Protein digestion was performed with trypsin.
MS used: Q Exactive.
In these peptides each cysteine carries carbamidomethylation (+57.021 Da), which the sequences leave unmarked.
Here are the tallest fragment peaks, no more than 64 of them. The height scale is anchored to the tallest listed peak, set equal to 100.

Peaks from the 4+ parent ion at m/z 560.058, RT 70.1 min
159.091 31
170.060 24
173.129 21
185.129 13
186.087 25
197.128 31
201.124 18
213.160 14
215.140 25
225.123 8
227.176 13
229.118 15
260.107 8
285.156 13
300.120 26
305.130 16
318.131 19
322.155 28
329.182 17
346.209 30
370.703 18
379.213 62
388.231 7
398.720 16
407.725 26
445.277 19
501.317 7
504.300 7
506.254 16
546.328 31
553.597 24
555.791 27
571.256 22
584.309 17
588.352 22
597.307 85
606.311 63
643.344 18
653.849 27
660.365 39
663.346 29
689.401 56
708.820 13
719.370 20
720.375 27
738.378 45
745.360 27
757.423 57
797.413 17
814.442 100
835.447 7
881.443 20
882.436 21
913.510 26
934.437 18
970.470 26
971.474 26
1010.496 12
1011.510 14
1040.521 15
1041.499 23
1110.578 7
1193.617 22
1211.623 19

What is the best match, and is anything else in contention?
ANKVGHVEGFATIVGPNTVQAK
Estimated confidence: 99%

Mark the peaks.
  186.09 b2+
  197.13 internal TI-H2O
  201.12 y2-NH3+
  213.16 internal IV
  215.14 internal TI
  229.12 internal VE
  329.18 y3-NH3+
  346.21 y3+
  370.70 y7-NH3++
  379.21 y7++
  398.72 y8-H2O++
  407.73 y8++
  445.28 y4+
  546.33 y5+
  555.79 b11++
  597.31 b12-H2O++
  606.31 b12++
  643.34 y6-NH3+
  653.85 b13-H2O++
  660.37 y6+
  757.42 y7+
  797.41 y8-NH3+
  814.44 y8+
  835.45 b8+
  913.51 y9+
  1110.58 b11+
  1193.62 b12-H2O+
  1211.62 b12+

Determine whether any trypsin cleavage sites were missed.
Yes: after K3 (1 in all).

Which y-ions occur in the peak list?
y3, y4, y5, y6, y7, y8 and y9.

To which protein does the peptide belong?
Dihydrolipoyl dehydrogenase, mitochondrial (dld-1, O17953), residues 130 to 151.